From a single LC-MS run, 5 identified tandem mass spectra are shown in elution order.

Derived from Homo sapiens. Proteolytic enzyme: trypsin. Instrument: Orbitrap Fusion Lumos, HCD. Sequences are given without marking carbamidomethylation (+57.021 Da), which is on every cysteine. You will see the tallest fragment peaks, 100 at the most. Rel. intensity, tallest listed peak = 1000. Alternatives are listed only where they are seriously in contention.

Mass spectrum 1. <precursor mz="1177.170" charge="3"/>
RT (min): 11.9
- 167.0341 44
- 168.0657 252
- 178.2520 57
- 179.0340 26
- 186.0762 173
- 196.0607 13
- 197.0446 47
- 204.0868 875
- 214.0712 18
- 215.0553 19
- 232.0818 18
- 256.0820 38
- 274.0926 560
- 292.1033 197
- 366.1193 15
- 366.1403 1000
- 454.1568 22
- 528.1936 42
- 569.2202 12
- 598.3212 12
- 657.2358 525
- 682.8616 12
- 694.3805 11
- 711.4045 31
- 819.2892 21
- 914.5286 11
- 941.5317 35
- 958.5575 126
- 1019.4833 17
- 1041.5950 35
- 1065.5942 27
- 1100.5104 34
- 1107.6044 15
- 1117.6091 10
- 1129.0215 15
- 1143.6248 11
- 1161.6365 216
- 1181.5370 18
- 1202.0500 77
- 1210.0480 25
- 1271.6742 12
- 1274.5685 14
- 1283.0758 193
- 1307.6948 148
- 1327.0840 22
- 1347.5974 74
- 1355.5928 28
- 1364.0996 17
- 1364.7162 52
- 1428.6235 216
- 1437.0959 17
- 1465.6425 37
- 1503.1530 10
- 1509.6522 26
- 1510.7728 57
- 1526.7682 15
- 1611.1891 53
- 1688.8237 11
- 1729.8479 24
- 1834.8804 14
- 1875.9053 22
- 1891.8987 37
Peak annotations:
ox HexNAc-2H2O	168.0657
ox HexNAc-H2O	186.0762
ox HexNAc	204.0868
ox NeuAc-H2O	274.0926
ox NeuAc	292.1033
ox HexHexNAc	366.1403
ox Hex2HexNAc	528.1936
b6+	598.3212
ox HexHexNAcNeuAc	657.2358
Y2++	682.8616
b7-NH3+	694.3805
b7+	711.4045
Y0+	958.5575
Y1+	1161.6365
Y1+Fuc+	1307.6948
Y2+	1364.7162
Y2+Fuc+	1510.7728
Y3+	1526.7682
Y4+	1688.8237
Candidate peptides:
- TPLTANITK carrying about 2571 Da of N-glycan of unsettled composition (90%)

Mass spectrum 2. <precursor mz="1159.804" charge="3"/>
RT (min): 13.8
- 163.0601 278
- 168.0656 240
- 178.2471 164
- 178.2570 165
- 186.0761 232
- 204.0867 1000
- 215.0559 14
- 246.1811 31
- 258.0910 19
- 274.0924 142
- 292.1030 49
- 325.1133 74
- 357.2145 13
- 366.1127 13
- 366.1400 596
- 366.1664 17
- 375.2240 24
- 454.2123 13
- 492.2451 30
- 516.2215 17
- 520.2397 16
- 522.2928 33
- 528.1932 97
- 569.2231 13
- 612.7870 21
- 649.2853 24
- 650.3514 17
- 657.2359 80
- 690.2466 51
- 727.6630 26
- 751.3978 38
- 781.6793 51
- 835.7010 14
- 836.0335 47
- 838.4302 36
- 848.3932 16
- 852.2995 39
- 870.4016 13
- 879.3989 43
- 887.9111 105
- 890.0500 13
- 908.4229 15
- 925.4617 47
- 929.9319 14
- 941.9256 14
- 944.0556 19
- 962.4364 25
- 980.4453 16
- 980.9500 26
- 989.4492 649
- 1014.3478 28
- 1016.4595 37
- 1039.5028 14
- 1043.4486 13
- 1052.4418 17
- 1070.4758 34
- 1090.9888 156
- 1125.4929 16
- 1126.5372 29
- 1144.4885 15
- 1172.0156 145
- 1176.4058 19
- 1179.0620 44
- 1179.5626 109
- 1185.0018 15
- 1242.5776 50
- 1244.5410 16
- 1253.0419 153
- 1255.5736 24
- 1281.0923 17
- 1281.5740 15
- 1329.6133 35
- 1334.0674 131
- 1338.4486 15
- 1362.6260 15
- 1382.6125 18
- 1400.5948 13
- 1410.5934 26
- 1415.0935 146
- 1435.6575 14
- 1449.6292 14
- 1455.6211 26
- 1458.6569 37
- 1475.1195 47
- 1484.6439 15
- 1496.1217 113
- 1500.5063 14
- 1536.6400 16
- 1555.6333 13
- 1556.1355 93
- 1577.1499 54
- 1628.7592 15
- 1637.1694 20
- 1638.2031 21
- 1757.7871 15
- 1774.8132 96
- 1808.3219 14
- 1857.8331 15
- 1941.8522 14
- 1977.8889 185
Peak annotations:
ox HexNAc-2H2O	168.0656
ox HexNAc-H2O	186.0761
ox HexNAc	204.0867
y2+	246.1811
y3-H2O+	357.2145
ox HexHexNAc	366.1400
y3+	375.2240
a5+	492.2451
b5+	520.2397
y4+	522.2928
ox Hex2HexNAc	528.1932
b6+	649.2853
y5+	650.3514
Y2+++	727.6630
y6+	751.3978
Y3+++	781.6793
Y4+++	835.7010
y7+	838.4302
Y0++	887.9111
y8+	925.4617
Y1++	989.4492
y9+	1039.5028
Y2++	1090.9888
y10+	1126.5372
Y3++	1172.0156
Y4++	1253.0419
y11+	1255.5736
Y5++	1334.0674
b13+	1400.5948
Y0+	1774.8132
Y1+	1977.8889
Candidate peptides:
- FSDGLESNSSTQFEVK with an N-glycan of about 1703 Da, composition not settled (90%)

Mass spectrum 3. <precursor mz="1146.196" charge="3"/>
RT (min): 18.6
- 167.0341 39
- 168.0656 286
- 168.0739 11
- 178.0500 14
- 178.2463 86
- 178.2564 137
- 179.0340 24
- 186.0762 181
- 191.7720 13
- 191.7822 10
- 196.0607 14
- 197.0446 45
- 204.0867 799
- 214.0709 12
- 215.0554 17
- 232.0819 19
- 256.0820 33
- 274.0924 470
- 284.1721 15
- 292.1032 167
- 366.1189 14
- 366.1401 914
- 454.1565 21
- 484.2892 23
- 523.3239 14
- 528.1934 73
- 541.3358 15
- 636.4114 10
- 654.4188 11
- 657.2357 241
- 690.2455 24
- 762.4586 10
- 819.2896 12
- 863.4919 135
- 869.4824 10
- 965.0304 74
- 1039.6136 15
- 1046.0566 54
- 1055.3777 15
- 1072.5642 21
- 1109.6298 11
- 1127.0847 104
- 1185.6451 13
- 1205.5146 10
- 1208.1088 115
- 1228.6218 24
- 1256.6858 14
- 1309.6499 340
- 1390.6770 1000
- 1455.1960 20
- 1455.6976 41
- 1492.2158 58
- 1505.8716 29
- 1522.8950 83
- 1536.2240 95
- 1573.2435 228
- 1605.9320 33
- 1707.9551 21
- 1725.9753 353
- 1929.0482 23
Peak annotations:
ox HexNAc-2H2O	168.0656
ox HexNAc-H2O	186.0762
ox HexNAc	204.0867
ox NeuAc-H2O	274.0924
y2+	284.1721
ox NeuAc	292.1032
ox HexHexNAc	366.1401
y4+	484.2892
b6-H2O+	523.3239
ox Hex2HexNAc	528.1934
b6+	541.3358
b7-H2O+	636.4114
b7+	654.4188
ox HexHexNAcNeuAc	657.2357
Y1++	863.4919
y8+	869.4824
Y2++	965.0304
b11+	1039.6136
Y3++	1046.0566
b12-NH3+	1109.6298
Y4++	1127.0847
Y5++	1208.1088
Y0+	1522.8950
Y1+	1725.9753
Y2+	1929.0482
Candidate peptides:
- VVTVAALGTN(HexNAc4Hex5NeuAc1)ISIHK (90%)
Calculated monoisotopic mass: 3435.5649 Da; Protein match: IgGFc-binding protein (FCGBP, Q9Y6R7)

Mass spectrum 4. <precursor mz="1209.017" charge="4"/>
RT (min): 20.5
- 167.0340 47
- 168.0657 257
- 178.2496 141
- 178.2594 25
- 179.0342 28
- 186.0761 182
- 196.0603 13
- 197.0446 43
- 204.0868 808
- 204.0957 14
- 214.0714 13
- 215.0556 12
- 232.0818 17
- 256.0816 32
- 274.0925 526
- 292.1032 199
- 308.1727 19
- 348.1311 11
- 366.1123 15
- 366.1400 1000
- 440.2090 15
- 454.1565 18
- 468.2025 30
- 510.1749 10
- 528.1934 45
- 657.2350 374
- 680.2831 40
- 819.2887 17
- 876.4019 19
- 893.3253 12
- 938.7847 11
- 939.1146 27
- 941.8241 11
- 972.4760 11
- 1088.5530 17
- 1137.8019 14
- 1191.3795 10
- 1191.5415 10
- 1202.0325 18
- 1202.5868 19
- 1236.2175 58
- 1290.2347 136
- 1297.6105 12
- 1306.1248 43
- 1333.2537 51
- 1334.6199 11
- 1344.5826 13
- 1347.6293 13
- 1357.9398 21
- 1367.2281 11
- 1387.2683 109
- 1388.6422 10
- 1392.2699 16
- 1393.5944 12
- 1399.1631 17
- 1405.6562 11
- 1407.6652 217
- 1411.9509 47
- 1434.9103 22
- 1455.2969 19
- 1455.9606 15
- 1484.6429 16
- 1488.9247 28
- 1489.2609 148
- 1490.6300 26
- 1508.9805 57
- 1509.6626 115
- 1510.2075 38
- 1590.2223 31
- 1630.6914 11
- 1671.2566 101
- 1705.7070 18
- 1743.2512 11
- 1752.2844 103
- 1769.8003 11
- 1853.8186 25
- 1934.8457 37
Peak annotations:
ox HexNAc-2H2O	168.0657
ox HexNAc-H2O	186.0761
ox HexNAc	204.0868
ox NeuAc-H2O	274.0925
ox NeuAc	292.1032
b3+	308.1727
ox HexHexNAc	366.1400
a4+	440.2090
b4+	468.2025
int HCPD	510.1749
ox Hex2HexNAc	528.1934
ox HexHexNAcNeuAc	657.2350
b6+	680.2831
b8+	876.4019
Y1+++	938.7847
Y1+++ iso1	939.1146
y10-NH3+	972.4760
b10+	1088.5530
b11+	1202.5868
Y0++	1306.1248
y13-H2O+	1334.6199
b13+	1388.6422
Y1++	1407.6652
Y3++	1590.2223
Y4++	1671.2566
Y5++	1752.2844
b18+	1853.8186
Candidate peptides:
- LGHCPDPVLVNGEFSSSGPVNVSDK plus an N-glycan near 2222 Da; its composition is open (90%)

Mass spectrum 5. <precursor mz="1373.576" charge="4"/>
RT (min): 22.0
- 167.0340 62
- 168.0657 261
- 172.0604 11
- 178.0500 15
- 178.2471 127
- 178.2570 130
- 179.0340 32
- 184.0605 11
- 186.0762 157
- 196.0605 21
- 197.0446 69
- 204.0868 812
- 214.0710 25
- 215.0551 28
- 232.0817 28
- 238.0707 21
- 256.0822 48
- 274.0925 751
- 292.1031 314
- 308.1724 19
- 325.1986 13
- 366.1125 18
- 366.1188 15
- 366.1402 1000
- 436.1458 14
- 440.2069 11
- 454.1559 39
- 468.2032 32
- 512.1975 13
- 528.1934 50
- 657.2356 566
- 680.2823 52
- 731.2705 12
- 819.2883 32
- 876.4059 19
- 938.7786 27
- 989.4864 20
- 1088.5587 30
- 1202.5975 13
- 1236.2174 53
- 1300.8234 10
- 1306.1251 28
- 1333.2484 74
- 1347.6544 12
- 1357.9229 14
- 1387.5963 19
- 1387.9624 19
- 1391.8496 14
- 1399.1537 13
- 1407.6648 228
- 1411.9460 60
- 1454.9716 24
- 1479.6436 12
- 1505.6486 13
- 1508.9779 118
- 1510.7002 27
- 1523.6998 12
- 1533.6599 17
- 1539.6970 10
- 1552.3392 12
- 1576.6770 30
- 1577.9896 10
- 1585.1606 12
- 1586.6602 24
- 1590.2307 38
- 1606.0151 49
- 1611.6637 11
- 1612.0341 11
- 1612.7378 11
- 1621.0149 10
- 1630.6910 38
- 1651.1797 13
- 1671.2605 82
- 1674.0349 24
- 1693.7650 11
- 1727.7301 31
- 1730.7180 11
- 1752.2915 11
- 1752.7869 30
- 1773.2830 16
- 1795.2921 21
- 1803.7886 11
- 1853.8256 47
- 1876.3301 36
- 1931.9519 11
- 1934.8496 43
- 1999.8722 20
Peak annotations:
ox HexNAc-2H2O	168.0657
ox HexNAc-H2O	186.0762
ox HexNAc	204.0868
ox NeuAc-H2O	274.0925
ox NeuAc	292.1031
b3+	308.1724
ox HexHexNAc	366.1402
a4+	440.2069
b4+	468.2032
ox HexHexNAcFuc	512.1975
ox Hex2HexNAc	528.1934
ox HexHexNAcNeuAc	657.2356
b6+	680.2823
b8+	876.4059
Y1+++	938.7786
b9+	989.4864
b10+	1088.5587
b11+	1202.5975
Y0++	1306.1251
Y1++	1407.6648
y15+	1523.6998
Y3++	1590.2307
Y4++	1671.2605
Y5++	1752.2915
Y5++ iso1	1752.7869
y19+	1931.9519
Candidate peptides:
- LGHCPDPVLVNGEFSSSGPVN(HexNAc5Hex7Fuc1NeuAc2)VSDK at M+2 (90%)
Calculated monoisotopic mass: 5488.2538 Da; Protein match: C4b-binding protein beta chain (C4BPB, P20851); Protein positions: 78-102